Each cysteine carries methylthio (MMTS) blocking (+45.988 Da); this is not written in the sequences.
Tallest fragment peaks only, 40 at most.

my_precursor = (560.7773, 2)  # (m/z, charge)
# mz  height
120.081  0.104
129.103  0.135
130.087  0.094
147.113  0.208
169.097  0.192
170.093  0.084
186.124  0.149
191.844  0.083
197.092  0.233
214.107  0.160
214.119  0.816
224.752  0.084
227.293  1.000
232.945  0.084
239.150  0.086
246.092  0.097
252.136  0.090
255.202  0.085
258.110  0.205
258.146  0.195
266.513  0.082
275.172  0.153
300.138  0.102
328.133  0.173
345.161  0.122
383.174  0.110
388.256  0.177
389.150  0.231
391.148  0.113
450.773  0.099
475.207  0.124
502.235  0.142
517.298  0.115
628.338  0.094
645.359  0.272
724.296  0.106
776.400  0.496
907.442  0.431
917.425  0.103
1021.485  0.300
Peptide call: VNMMQEIQK
Confidence: 99%
PTMs: none; Monoisotopic mass: 1119.5417 Da; Intensity explained: 64%; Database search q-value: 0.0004; Order not fixed by the main ion series: none
Fragment assignments: 129.103: y1-H2O | 130.087: y1-NH3 | 147.113: y1 | 186.124: a2 | 197.092: b2-NH3 | 214.119: b2 | 246.092: int NM | 258.110: int QE | 258.146: y2-NH3 | 275.172: y2 | 328.133: b3-NH3 | 345.161: b3 | 388.256: y3 | 389.150: int MQE | 391.148: int MMQ | 502.235: y8-H2O 2+ | 517.298: y4 | 628.338: y5-NH3 | 645.359: y5 | 776.400: y6 | 907.442: y7 | 1021.485: y8

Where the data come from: Sample species: Arabidopsis thaliana. Sample details: strain: Col-0; material: seedlings, 7-day-old; extract: streptavidin pull-down of biotinylated proteins, on-bead trypsin digest. Cleaved with trypsin. Acquisition: HCD on Orbitrap Exploris 480.